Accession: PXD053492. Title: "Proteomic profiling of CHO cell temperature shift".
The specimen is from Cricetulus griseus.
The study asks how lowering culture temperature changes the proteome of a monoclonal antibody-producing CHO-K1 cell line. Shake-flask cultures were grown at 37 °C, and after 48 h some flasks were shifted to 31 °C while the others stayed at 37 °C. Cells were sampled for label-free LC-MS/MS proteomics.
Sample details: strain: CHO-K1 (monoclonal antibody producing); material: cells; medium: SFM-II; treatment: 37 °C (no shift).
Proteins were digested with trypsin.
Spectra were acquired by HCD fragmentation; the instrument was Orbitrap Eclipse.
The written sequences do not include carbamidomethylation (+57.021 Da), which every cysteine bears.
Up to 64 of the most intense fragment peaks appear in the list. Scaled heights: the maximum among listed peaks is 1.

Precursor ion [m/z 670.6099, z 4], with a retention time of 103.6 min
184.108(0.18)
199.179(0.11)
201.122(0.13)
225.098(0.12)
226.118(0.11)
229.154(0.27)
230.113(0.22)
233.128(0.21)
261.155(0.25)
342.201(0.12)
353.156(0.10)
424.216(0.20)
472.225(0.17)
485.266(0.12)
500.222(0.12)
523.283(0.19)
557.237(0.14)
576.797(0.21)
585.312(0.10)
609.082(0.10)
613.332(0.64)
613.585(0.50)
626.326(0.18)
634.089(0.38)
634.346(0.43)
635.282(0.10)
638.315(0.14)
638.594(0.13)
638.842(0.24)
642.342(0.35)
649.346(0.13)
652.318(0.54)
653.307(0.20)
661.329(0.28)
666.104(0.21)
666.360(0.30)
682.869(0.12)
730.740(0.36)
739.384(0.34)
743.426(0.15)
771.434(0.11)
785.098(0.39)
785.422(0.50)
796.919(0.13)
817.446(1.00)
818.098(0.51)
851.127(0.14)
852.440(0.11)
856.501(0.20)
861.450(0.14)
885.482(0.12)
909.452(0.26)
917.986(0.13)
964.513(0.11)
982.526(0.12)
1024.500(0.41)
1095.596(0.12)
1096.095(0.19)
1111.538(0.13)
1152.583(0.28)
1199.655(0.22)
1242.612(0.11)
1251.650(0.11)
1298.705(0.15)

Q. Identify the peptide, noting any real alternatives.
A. GATPYGGIKLEDLIVKDGLTDVYNK (0.99)

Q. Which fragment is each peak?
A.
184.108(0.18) unassigned
199.179(0.11) unassigned
201.122(0.13) unassigned
225.098(0.12) unassigned
226.118(0.11) unassigned
229.154(0.27) unassigned
230.113(0.22) b3
233.128(0.21) unassigned
261.155(0.25) y2
342.201(0.12) DLI internal
353.156(0.10) unassigned
424.216(0.20) y3
472.225(0.17) b5-H2O
485.266(0.12) unassigned
500.222(0.12) unassigned
523.283(0.19) y4
557.237(0.14) unassigned
576.797(0.21) y10++
585.312(0.10) unassigned
609.082(0.10) unassigned
613.332(0.64) y22++++
613.585(0.50) y22++++ M+1
626.326(0.18) y11++
634.089(0.38) unassigned
634.346(0.43) unassigned
635.282(0.10) unassigned
638.315(0.14) y5
638.594(0.13) y23++++
638.842(0.24) y23++++ M+1
642.342(0.35) unassigned
649.346(0.13) b13-H2O++
652.318(0.54) unassigned
653.307(0.20) unassigned
661.329(0.28) unassigned
666.104(0.21) p-H2O++++
666.360(0.30) p-NH3++++
682.869(0.12) y12++
730.740(0.36) y20+++
739.384(0.34) unassigned
743.426(0.15) unassigned
771.434(0.11) unassigned
785.098(0.39) y21+++
785.422(0.50) unassigned
796.919(0.13) y14++
817.446(1.00) y22+++
818.098(0.51) unassigned
851.127(0.14) y23+++
852.440(0.11) y7
856.501(0.20) unassigned
861.450(0.14) y15++
885.482(0.12) unassigned
909.452(0.26) y8
917.986(0.13) y16++
964.513(0.11) unassigned
982.526(0.12) unassigned
1024.500(0.41) y9
1095.596(0.12) y20++
1096.095(0.19) y20++ M+1
1111.538(0.13) unassigned
1152.583(0.28) y10
1199.655(0.22) unassigned
1242.612(0.11) unassigned
1251.650(0.11) y11
1298.705(0.15) unassigned